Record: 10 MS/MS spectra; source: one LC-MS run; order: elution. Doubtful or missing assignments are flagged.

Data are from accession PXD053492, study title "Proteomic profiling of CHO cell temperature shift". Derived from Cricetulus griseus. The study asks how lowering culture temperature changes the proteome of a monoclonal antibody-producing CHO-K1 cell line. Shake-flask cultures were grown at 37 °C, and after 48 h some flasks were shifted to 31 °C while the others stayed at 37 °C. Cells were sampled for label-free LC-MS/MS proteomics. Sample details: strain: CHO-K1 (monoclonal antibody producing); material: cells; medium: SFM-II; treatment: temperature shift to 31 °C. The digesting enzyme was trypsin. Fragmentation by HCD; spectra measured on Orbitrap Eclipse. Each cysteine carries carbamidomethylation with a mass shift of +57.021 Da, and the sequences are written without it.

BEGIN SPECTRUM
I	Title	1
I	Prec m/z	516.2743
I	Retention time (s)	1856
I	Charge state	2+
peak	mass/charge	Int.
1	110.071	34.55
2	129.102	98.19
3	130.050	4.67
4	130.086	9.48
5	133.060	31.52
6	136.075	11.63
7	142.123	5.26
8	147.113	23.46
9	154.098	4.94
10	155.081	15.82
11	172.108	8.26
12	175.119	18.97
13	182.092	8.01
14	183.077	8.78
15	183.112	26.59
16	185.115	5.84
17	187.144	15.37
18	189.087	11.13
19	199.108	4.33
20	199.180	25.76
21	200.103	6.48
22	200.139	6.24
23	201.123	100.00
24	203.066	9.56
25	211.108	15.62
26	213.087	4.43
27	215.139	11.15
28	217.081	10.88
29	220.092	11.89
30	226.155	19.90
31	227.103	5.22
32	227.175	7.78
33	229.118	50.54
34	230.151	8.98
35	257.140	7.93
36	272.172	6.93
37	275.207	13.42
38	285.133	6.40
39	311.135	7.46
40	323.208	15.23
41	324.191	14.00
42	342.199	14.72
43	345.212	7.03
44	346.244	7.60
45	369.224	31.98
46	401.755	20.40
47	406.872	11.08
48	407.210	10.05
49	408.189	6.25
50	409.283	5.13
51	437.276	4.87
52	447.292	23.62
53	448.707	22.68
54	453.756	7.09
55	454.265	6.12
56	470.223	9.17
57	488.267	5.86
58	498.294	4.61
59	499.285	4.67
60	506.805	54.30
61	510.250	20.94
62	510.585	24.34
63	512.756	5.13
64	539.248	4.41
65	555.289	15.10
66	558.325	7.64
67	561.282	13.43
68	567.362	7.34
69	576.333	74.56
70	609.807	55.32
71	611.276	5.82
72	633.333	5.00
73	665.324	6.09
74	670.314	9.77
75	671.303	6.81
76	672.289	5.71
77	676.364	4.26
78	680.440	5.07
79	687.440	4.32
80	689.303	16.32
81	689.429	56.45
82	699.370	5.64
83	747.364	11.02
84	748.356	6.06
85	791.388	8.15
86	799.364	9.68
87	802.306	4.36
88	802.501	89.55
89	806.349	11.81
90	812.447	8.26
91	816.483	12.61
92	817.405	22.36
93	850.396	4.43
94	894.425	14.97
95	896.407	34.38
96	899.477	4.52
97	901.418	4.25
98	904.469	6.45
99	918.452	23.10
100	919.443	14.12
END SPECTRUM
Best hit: ITKPGSIDSN
Confidence: uncertain, 50%
Other contenders: none in contention
Peak annotations: y1 133.060; y2 220.092; y7 689.303; y8 817.405; y9 918.452; b2 215.139; b8 812.447; b9 899.477; y2-NH3 203.066; y7-H2O 671.303; y7-NH3 672.289; y9-NH3 901.418; a2 187.144

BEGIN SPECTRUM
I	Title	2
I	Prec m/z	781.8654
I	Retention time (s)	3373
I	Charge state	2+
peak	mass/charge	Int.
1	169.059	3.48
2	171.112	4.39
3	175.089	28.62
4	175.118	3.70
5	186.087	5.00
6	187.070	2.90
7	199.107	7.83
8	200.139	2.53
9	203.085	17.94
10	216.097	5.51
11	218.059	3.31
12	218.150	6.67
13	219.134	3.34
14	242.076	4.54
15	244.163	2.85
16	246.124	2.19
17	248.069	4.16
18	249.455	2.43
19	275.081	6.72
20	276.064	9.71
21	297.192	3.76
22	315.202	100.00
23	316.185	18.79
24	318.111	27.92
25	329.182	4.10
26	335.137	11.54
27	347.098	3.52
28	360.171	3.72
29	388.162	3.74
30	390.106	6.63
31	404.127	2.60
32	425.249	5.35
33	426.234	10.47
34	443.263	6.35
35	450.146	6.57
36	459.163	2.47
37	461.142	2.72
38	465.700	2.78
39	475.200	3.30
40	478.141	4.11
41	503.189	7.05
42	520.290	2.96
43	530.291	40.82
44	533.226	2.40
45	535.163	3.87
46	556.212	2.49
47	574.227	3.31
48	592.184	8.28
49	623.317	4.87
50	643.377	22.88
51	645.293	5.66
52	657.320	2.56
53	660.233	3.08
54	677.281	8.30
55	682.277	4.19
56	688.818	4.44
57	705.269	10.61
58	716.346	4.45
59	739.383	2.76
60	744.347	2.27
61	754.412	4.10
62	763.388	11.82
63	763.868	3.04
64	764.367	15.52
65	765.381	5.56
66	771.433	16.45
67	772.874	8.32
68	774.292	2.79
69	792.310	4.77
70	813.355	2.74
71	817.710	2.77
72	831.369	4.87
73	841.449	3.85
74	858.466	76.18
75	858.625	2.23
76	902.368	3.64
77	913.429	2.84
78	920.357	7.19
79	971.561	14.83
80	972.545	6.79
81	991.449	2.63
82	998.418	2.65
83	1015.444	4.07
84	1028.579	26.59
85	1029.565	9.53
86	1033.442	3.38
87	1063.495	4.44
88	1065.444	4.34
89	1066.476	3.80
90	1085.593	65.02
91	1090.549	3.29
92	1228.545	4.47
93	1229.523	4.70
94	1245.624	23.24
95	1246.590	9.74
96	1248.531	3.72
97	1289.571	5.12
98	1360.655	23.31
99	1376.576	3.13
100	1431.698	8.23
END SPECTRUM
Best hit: MADCGGLSQISQPAK
Confidence: favoured, 75%
Other contenders: none in contention
Peak annotations: y2 218.150; y3 315.202; y4 443.263; y5 530.291; y6 643.377; y7 771.433; y8 858.466; y10 1028.579; y11 1085.593; y12 1245.624; y12++ 623.317; y13 1360.655; y14 1431.698; y14++ 716.346; b2 203.085; b3 318.111; b4 478.141; b5 535.163; b6 592.184; b7 705.269; b9 920.357; b10 1033.442; b12 1248.531; y2-H2O 200.139; y3-H2O 297.192; y4-H2O 425.249; y4-NH3 426.234; y7-NH3 754.412; b8-H2O 774.292; a2 175.089; a4 450.146; GL internal 171.112; AD internal 187.070; SQ internal 216.097; CG internal 218.059; DC-CO internal 248.069; CGG internal 275.081; DC internal 276.064; LSQ internal 329.182; CGGL internal 388.162; DCGG internal 390.106

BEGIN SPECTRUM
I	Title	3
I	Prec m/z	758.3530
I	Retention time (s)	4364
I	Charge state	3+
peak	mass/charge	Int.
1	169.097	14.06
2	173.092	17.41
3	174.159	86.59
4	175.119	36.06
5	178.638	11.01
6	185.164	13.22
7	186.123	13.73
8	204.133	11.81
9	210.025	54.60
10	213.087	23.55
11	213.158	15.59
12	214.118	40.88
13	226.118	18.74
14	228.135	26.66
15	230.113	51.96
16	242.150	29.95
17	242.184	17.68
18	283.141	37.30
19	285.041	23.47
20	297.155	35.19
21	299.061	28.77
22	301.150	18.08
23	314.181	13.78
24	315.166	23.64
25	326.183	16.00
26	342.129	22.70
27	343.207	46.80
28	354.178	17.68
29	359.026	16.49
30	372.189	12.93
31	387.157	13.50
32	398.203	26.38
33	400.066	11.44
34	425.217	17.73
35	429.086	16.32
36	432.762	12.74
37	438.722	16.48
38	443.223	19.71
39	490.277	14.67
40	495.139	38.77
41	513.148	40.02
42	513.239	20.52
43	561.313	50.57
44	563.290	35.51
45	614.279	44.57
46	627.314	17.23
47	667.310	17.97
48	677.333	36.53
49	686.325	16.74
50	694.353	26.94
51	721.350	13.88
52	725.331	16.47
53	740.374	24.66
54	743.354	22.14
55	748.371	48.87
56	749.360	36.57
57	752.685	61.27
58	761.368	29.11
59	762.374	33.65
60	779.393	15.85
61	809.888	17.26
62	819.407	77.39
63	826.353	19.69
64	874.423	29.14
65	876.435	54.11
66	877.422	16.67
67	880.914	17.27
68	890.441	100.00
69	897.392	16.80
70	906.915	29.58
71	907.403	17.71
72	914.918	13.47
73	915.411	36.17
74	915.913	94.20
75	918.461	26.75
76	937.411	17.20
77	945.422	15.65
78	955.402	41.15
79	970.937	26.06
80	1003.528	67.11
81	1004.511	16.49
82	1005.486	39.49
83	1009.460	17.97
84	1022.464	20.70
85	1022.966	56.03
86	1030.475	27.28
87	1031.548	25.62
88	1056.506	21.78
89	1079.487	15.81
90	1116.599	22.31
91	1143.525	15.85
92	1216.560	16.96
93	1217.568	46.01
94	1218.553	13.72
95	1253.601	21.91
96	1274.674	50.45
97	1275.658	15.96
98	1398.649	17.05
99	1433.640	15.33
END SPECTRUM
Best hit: AAATQPDGKDTPDEPW[Dioxidation]AFPAR
Confidence: probable, 90%
Other contenders: none in contention
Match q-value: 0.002
Peak annotations: y1 175.119; y3 343.207; y4 490.277; y5 561.313; y6 779.393; y7 876.435; y7++ 438.722; y8 1005.486; y10 1217.568; y12 1433.640; y14++ 809.888; y16++ 915.913; y18++ 1030.475; b3 214.118; b4 315.166; b5 443.223; b11 1056.506; y3-NH3 326.183; y16-H2O++ 906.915; y16-NH3++ 907.403; y17-H2O++ 970.937; b4-H2O 297.155; b5-H2O 425.217; a3 186.123; parent-NH3+++ 752.685; ATQ-H2O internal 283.141; ATQ internal 301.150; PDE internal 342.129; AATQ internal 372.189; ATQP internal 398.203; PDGKDT internal 614.279

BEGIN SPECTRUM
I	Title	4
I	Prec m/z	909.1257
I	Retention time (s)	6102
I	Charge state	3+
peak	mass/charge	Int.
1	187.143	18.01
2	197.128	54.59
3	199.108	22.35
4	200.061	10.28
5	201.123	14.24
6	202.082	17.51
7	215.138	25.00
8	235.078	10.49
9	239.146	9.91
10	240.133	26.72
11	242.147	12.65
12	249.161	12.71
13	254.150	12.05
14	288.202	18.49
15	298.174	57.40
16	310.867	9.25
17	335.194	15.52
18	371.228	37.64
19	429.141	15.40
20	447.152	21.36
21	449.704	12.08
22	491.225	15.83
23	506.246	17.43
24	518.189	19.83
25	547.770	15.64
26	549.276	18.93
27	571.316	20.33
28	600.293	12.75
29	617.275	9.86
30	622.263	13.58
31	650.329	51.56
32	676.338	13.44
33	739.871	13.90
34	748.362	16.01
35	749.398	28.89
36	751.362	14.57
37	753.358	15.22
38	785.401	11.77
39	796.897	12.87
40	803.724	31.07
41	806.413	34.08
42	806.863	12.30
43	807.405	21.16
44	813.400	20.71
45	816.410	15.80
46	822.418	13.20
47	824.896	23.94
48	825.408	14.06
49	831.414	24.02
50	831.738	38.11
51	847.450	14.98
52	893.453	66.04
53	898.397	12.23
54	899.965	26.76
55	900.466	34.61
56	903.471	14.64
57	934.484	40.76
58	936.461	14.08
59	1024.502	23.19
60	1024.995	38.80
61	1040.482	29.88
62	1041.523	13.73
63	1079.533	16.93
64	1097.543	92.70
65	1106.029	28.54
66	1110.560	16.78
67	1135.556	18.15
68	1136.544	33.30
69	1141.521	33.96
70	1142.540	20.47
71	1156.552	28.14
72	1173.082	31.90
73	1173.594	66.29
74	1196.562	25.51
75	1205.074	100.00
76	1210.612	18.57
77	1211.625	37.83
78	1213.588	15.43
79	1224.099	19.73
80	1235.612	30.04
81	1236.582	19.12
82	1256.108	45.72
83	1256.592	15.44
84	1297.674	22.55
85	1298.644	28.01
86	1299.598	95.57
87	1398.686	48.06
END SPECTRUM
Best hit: EKIPLQMEELN[Deamidated]TSIYSNDGLLTSK selected as M+1
Confidence: uncertain, 55%
Other contenders: EKIPLQMEELNTSIYSNDGLLTSK selected as M+2 [outside chance, 30%]; EKIPLQ[Deamidated]MEELNTSIYSNDGLLTSK selected as M+1 [outside chance, 5%]
A deamidated peptide is hard to tell from a heavier isotope of the unmodified one.
Peak annotations, assuming the first: y3 335.194; y8 847.450; y9 934.484; y10 1097.543; y10++ 549.276; y11 1210.612; y12 1297.674; y13 1398.686; b3 371.228; b10 1211.625; y10-H2O 1079.533; y14-H2O++ 748.362; b2-H2O 240.133

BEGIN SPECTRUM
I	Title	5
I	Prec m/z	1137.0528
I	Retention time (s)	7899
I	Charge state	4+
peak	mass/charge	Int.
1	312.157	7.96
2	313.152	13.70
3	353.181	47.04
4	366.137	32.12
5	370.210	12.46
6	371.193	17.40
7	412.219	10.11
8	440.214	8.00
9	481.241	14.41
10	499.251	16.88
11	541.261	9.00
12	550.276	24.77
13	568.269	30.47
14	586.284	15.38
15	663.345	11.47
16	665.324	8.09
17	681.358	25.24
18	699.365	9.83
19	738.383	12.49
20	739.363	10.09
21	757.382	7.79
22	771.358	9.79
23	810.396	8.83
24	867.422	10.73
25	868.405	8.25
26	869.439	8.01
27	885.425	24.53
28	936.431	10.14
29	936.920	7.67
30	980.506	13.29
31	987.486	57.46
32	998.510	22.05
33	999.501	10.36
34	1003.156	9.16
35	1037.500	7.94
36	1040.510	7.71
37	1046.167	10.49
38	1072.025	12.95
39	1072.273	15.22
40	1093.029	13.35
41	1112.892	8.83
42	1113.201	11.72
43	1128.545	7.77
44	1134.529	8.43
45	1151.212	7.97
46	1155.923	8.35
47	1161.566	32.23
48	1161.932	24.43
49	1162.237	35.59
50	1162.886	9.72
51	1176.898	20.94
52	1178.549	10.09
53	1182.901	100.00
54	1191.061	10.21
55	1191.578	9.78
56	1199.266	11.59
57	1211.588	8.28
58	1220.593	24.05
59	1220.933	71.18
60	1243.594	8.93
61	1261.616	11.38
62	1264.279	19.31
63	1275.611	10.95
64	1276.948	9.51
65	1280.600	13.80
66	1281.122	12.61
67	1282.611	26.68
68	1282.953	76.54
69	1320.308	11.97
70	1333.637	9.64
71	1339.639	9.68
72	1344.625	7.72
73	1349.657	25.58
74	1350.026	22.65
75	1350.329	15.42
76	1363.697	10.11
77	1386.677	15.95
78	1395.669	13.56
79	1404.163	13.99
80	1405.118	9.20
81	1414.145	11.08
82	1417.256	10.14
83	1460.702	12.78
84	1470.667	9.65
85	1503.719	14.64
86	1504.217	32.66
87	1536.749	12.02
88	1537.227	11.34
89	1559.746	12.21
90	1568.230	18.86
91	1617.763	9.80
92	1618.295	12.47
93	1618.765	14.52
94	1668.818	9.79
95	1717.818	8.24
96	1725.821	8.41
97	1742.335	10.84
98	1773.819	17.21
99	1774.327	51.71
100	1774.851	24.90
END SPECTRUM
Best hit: ELQQSLGELPNTVESLQ[Deamidated]EQVHSLLSQDHAQAM[Oxidation]PPQDFLDR
Confidence: uncertain, 45%
Other contenders: ELQQSLGELPNTVESLQEQ[Deamidated]VHSLLSQDHAQAM[Oxidation]PPQDFLDR [outside chance, 30%]; ELQQSLGELPNTVESLQEQVHSLLSQ[Deamidated]DHAQAM[Oxidation]PPQDFLDR [outside chance, 10%]; ELQQSLGELPNTVESLQEQVHSLLSQDHAQAM[Oxidation]PPQDFLDR selected as M+1 [outside chance, 5%]
Peak annotations, assuming the first: y5 665.324; y8 987.486; y9 1134.529; y11 1333.637; y13++ 771.358; y16++ 936.431; y19++ 1093.029; y20++ 1161.566; y23++ 1339.639; y24++ 1404.163; y25++ 1460.702; y26++ 1504.217; y26+++ 1003.156; y27+++ 1046.167; y28++ 1618.295; y29++ 1668.818; y30++ 1725.821; y31++ 1774.327; y32+++ 1220.933; y34+++ 1282.953; y36+++ 1349.657; b3 371.193; b4 499.251; b5 586.284; b6 699.365; b8 885.425; b9 998.510; b23++ 1281.122; y18-H2O++ 1040.510; y24-NH3++ 1395.669; y27-H2O++ 1559.746; b3-H2O 353.181; b4-H2O 481.241; b5-H2O 568.269; b6-H2O 681.358; b7-H2O 738.383; b7-NH3 739.363; b8-H2O 867.422; b8-NH3 868.405; b9-H2O 980.506; b11-H2O 1191.578; PNT internal 313.152; LQQ internal 370.210; PNTV internal 412.219; PNTVE internal 541.261

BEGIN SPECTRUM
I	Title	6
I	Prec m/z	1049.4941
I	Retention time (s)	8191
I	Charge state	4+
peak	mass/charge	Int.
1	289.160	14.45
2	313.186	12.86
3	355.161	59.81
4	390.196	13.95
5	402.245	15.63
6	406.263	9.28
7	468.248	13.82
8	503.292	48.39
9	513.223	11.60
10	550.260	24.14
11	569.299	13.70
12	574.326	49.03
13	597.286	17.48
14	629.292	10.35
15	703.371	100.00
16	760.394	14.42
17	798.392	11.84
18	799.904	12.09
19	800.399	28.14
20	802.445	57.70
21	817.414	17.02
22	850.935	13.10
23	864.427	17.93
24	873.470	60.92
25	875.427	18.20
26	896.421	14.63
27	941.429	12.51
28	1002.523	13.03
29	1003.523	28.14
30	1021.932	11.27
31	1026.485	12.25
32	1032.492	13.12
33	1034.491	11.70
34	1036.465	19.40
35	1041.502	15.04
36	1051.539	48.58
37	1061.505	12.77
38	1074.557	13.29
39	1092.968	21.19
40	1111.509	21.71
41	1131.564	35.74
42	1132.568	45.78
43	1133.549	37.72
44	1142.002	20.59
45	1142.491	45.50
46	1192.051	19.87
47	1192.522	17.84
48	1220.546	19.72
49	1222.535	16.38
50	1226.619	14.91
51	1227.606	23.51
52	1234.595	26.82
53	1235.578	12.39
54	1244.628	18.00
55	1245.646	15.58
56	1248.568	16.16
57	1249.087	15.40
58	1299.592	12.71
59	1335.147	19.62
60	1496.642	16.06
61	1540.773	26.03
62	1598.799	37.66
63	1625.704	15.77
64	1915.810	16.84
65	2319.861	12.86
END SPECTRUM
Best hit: SHPLDPIDTEDFEQ[Deamidated]ECGVNVVLTPEQIEEAVEATINR
Confidence: favoured, 70%
Other contenders: SHPLDPIDTEDFEQECGVN[Deamidated]VVLTPEQIEEAVEATINR [outside chance, 20%]; SHPLDPIDTEDFEQECGVNVVLTPEQIEEAVEATINR selected as M+1 [outside chance, 5%]
Peak annotations, assuming the first: y2 289.160; y3 402.245; y4 503.292; y5 574.326; y6 703.371; y7 802.445; y8 873.470; y9 1002.523; y10 1131.564; y11 1244.628; y14 1598.799; y14++ 799.904; b5 550.260; b7 760.394; b8 875.427; b11 1220.546; b13 1496.642; b14 1625.704; b19++ 1092.968; b20++ 1142.491; b22++ 1248.568; y11-H2O 1226.619; y11-NH3 1227.606; b6-H2O 629.292; VNV internal 313.186; PEQ internal 355.161; PEQI internal 468.248; PEQIE internal 597.286; y10 iso1 1132.568

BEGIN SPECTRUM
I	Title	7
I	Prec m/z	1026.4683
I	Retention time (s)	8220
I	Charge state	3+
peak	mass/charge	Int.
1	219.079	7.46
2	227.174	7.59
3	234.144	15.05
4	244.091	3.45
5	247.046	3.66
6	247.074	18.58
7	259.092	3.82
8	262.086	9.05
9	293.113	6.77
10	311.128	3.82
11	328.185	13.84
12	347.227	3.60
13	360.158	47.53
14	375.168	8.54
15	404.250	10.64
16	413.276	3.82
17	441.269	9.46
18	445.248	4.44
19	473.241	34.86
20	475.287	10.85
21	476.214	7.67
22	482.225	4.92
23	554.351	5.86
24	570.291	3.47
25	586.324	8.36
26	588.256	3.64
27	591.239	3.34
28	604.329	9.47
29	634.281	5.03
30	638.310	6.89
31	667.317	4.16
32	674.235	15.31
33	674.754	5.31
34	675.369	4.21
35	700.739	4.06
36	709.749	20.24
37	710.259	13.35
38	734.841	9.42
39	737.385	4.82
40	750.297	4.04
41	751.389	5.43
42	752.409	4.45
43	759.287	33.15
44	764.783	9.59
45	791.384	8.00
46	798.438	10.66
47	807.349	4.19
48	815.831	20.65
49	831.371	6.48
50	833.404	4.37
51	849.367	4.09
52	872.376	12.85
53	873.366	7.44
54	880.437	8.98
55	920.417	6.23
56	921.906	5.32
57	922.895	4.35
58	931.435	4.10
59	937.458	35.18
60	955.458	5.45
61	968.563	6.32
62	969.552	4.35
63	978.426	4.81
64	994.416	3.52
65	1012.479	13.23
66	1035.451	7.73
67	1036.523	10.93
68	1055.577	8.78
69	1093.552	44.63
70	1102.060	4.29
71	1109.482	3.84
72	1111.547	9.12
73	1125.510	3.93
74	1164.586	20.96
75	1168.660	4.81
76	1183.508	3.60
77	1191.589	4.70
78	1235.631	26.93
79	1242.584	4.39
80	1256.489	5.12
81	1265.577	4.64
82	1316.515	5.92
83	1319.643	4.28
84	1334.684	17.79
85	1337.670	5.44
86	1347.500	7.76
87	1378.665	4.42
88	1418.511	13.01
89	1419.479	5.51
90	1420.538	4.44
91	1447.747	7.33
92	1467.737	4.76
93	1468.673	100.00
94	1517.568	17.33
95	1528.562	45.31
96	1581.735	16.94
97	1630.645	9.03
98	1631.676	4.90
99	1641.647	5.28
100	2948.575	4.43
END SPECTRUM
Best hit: IVDILYATDEGFVIPDEGGPQEEQEEY with a sodium ion in place of a proton (+21.982 Da) (unlocalised)
Confidence: uncertain, 40%
Other contenders: none in contention
Peak annotations: y2 311.128; y13 1528.562; y14 1641.647; b3 328.185; b4 441.269; b5 554.351; b12 1337.670; y2-H2O 293.113; b12-H2O 1319.643; a4 413.276

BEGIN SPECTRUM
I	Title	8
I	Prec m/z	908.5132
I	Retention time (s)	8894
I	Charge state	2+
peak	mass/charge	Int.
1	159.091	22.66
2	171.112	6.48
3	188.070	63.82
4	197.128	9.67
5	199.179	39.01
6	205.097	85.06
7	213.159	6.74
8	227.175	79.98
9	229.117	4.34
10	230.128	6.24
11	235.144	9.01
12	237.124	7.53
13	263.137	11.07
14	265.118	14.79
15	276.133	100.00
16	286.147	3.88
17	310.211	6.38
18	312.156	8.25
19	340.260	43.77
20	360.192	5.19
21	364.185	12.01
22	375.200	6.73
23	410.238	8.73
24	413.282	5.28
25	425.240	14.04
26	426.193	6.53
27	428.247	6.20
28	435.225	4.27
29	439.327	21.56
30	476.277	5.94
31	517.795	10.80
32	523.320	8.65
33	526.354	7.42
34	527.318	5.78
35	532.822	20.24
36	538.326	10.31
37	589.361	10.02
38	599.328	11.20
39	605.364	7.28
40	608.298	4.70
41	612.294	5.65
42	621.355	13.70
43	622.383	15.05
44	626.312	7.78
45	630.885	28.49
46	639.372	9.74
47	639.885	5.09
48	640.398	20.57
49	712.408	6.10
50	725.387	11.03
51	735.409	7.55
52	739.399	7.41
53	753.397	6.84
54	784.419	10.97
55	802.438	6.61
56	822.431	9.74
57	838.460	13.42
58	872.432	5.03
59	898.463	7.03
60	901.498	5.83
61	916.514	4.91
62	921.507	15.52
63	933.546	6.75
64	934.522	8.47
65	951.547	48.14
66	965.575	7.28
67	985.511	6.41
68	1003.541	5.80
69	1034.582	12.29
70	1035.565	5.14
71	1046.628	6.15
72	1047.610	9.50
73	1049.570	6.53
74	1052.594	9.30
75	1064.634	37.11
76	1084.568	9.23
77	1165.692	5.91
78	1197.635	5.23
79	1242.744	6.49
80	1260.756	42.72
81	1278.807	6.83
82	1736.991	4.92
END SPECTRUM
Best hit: LLIVSNPVDILTYVAW
Confidence: favoured, 75%
Other contenders: ILIVSNPVDILTYVAW [outside chance, 25%]
These differ only by I and L, which have the same mass.
Peak annotations, assuming the first: y1 205.097; y2 276.133; y3 375.200; b2 227.175; b3 340.260; b4 439.327; b5 526.354; b6 640.398; b9 951.547; b10 1064.634; b6-H2O 622.383; b9-H2O 933.546; b9-NH3 934.522; b10-H2O 1046.628; b10-NH3 1047.610; b12-H2O 1260.756; a2 199.179; VA internal 171.112; PV internal 197.128; IV internal 213.159; DI internal 229.117; YV-CO internal 235.144; TY-CO internal 237.124; YV internal 263.137; TY internal 265.118; PVD internal 312.156; TYV internal 364.185; PVDI internal 425.240; TYVA internal 435.225; PVDIL internal 538.326; PVDILT internal 639.372; imm(W) 159.091

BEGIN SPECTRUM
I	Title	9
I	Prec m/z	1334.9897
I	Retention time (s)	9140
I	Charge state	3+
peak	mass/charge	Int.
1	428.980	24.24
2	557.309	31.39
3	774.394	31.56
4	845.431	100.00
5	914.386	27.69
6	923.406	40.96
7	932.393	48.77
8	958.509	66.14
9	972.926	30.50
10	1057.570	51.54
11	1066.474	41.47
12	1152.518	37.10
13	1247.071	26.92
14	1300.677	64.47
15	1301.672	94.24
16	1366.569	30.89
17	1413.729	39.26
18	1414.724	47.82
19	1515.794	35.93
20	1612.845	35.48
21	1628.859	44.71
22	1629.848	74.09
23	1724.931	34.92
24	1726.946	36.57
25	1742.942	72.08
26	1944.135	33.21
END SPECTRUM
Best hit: NLPGGQQNSSWNFSEDTVVSILNTIN[Deamidated]EVIAENLEAAK
Confidence: outside chance, 20%
Other contenders: NLPGGQQNSSWNFSEDTVVSILNTINEVIAENLEAAK selected as M+1 [outside chance, 20%]; NLPGGQQN[Deamidated]SSWNFSEDTVVSILNTINEVIAENLEAAK [outside chance, 10%]; NLPGGQQNSSWN[Deamidated]FSEDTVVSILNTINEVIAENLEAAK [outside chance, 10%]
Peak annotations, assuming the first: y7 774.394; y8 845.431; y9 958.509; y10 1057.570; y12 1301.672; y13 1414.724; y14 1515.794; y15 1629.848; y16 1742.942; y16-H2O 1724.931; b11-NH3 1152.518

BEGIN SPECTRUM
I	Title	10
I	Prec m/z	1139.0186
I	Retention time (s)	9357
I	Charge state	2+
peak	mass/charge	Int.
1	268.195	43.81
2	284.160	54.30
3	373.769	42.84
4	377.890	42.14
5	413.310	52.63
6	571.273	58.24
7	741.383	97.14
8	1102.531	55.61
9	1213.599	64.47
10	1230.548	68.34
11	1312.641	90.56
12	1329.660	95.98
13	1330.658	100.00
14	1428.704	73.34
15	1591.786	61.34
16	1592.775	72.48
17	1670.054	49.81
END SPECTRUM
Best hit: unknown